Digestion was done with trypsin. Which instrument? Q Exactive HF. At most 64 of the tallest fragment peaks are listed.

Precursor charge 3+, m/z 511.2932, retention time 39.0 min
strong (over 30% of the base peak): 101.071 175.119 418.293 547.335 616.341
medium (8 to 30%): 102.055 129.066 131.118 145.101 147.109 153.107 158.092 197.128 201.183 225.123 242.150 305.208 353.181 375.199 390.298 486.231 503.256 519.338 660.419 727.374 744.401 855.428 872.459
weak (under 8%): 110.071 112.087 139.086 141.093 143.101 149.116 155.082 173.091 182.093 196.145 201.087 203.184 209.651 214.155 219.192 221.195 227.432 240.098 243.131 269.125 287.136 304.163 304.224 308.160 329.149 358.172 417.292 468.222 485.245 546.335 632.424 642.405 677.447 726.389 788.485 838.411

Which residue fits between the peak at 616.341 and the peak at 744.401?
The separation is 128.060, consistent with glutamine (Q) at residue mass 128.059.

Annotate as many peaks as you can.
175.119 -> y1 +R | 304.163 -> y2 +E | 375.199 -> y3 +A | 503.256 -> y4 +Q | 616.341 -> y5 +L | 744.401 -> y6 +Q | 872.459 -> y7 +Q | 418.293 -> b1 +(+304.21)-L | 547.335 -> b2 +E | 660.419 -> b3 +L | 788.485 -> b4 +Q | 158.092 -> y1-NH3 | 287.136 -> y2-NH3 | 358.172 -> y3-NH3 | 485.245 -> y4-H2O | 486.231 -> y4-NH3 | 243.131 -> y4-H2O(2+) | 726.389 -> y6-H2O | 727.374 -> y6-NH3 | 855.428 -> y7-NH3 | 642.405 -> b3-H2O | 390.298 -> a1 | 519.338 -> a2 | 632.424 -> a3 | 173.091 -> int. AE-CO | 201.087 -> int. AE | 214.155 -> int. LQ-CO | 242.150 -> int. LQ | 101.071 -> imm. Q | 102.055 -> imm. E | 112.087 -> imm. R-NH3

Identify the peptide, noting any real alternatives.
(+304.21)-LELQQLQAER (prob. 0.99)

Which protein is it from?
Nestin (A0A8C2NH44), residues 223 to 232; it is shared, with other genes numbering 2.

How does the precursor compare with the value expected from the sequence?
The m/z calculates to 511.2964, so the error is -6.2 ppm.

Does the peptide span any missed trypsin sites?
No site was missed.